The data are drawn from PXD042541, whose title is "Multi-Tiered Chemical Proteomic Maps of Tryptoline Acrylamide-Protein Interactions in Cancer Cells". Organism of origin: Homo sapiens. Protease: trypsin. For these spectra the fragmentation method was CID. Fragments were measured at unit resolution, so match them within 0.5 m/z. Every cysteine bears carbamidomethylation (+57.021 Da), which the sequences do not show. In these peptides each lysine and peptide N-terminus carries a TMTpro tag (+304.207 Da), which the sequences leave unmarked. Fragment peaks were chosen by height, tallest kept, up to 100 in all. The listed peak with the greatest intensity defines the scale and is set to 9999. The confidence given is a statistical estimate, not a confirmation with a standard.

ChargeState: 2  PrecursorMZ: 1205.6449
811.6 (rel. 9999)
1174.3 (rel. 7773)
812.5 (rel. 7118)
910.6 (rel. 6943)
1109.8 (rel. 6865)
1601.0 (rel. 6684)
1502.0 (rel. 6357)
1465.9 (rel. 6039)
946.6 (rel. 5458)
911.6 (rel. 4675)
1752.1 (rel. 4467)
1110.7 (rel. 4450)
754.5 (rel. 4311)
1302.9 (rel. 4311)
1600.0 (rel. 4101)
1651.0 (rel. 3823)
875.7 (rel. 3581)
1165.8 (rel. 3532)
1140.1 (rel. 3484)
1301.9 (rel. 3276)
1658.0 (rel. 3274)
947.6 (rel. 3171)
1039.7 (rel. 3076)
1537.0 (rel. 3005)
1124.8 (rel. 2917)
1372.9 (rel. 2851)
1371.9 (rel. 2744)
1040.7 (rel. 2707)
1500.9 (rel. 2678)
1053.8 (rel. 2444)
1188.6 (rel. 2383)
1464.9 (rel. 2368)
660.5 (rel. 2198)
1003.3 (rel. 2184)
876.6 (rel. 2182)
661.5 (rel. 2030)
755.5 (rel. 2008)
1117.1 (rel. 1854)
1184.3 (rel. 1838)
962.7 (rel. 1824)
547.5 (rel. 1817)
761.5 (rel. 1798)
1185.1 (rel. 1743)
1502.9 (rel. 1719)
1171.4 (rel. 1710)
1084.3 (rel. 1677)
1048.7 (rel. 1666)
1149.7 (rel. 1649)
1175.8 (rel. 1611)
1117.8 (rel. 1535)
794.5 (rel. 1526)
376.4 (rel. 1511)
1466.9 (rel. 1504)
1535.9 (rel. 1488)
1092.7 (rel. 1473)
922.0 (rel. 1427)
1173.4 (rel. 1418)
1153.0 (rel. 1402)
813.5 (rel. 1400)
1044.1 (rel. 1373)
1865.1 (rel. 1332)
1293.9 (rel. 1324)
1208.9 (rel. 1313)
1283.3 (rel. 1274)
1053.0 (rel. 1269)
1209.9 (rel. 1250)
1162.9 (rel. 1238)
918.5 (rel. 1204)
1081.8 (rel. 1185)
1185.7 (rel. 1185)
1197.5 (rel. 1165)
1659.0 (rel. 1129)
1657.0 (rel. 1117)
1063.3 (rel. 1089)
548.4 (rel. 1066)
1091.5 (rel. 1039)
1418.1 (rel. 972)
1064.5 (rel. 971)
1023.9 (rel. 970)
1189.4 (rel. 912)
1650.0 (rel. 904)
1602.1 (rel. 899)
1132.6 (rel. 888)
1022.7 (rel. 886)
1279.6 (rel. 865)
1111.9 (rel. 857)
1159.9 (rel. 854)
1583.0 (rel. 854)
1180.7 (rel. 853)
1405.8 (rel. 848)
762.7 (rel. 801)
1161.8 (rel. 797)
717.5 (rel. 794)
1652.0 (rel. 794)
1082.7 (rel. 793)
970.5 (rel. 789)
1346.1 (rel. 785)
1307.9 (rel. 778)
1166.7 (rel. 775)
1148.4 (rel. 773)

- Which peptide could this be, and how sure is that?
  {"AGNLTNAYVYEVGPGPGGITR": "99%"}

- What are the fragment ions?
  {"y9": 811.6, "y10": 910.6, "b8": 1109.8, "b7": 946.6, "y10 M+1": 911.6, "b8 M+1": 1110.7, "y8": 754.5, "b12": 1600.0, "b6": 875.7, "y13": 1301.9, "b7 M+1": 947.6, "y11": 1039.7, "b10 M+1": 1372.9, "b10": 1371.9, "b11": 1500.9, "y14": 1464.9, "b4": 660.5, "b6 M+1": 876.6, "y8 M+1": 755.5, "b3": 547.5, "b5": 761.5, "y9-17": 794.5, "b1": 376.4, "y15": 1535.9, "b8-17": 1092.7, "b9": 1208.9, "b9 M+1": 1209.9, "a8": 1081.8, "y12-17": 1185.7, "b13": 1657.0, "y16": 1650.0, "y11-17": 1022.7, "b12-17": 1583.0, "a9": 1180.7, "b5 M+1": 762.7}

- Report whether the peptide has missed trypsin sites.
  It has none.

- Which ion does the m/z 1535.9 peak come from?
  For m/z 1535.9, the assignment is y15: the last 15 residues (AYVYEVGPGPGGITR), charge 1+.